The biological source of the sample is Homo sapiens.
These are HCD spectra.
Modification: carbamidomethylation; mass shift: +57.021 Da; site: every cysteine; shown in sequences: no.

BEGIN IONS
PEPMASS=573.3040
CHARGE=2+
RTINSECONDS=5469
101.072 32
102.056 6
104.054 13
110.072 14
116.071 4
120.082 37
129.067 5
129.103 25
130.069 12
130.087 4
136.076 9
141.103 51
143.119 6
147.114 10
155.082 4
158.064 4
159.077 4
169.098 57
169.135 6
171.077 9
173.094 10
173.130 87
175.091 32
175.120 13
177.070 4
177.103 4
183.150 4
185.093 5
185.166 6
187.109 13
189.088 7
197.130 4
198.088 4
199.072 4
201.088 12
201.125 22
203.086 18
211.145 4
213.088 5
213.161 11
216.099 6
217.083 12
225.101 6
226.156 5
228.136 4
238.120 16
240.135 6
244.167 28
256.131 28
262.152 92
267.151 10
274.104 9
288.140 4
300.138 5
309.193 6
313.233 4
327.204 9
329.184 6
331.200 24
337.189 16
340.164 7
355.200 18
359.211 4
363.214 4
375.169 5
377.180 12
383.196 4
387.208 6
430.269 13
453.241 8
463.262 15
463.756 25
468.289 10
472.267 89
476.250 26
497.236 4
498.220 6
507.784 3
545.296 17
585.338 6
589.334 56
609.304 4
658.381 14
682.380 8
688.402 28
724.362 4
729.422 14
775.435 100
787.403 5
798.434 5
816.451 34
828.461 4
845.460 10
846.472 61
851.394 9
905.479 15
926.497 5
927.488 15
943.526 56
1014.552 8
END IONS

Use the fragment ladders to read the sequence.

For precursor m/z 573.3040 and charge 2+: neutral mass 1144.593 Da.

Reading the y ions from the C-terminus, with water plus a proton (19.018) as the start:
y1 175.120: +156.102 = R
y2 262.152: +87.032 = S
y3 377.180: +115.028 = D
y4 476.250: +99.070 = V
y5 589.334: +113.084 = L/I
y6 688.402: +99.068 = V
y7 775.435: +87.033 = S
y8 846.472: +71.037 = A
y9 943.526: +97.054 = P
Interval from the last y ion to the full peptide (MH+): 202.07 = a gap that could be A + M, or D + S

b series, N-terminal end first, starting from the mass of a proton (1.007):
b2 203.086: +202.079 = a gap that could be A + M, or D + S, or T + T
b3 300.138: +97.052 = P

Together the steps give <202.079>PASVLVDSR, with each open stretch written as its mass. L = Leu or Ile.

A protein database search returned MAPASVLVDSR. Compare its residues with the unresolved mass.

202.079 Da is MA, whose residues add up to 202.078.
The whole peptide comes to 1144.591 Da, against 1144.593 measured.

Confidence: 90%
Fragment annotation: [(104.054, "Imm-M"), (141.103, "int AP-CO"), (159.077, "int AS"), (169.098, "int AP"), (175.091, "a2"), (175.120, "y1"), (185.166, "int VL-CO"), (187.109, "int SV"), (203.086, "b2"), (213.161, "int VL"), (238.120, "int PAS-H2O"), (240.135, "int APA"), (256.131, "int PAS"), (262.152, "y2"), (300.138, "b3"), (355.200, "int PASV"), (377.180, "y3"), (463.262, "y9-H2O²⁺"), (463.756, "y9-NH3²⁺"), (472.267, "y9²⁺"), (476.250, "y4"), (507.784, "y10²⁺"), (589.334, "y5"), (688.402, "y6"), (775.435, "y7"), (828.461, "y8-H2O"), (846.472, "y8"), (926.497, "y9-NH3"), (943.526, "y9")]